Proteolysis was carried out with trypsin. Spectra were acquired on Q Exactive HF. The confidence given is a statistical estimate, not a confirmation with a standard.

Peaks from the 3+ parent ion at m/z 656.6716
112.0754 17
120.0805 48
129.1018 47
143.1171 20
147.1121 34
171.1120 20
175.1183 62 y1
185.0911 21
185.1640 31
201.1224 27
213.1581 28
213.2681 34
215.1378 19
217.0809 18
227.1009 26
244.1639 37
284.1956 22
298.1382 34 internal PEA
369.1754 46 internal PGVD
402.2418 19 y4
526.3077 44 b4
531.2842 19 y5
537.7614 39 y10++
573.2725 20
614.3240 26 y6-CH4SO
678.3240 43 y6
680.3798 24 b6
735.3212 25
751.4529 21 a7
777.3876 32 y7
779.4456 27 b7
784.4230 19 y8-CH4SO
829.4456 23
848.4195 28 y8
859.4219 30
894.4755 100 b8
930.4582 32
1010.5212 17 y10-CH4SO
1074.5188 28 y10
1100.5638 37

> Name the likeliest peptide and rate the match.
LRQQPGVDPEAVM(ox)EGVAR, 0.99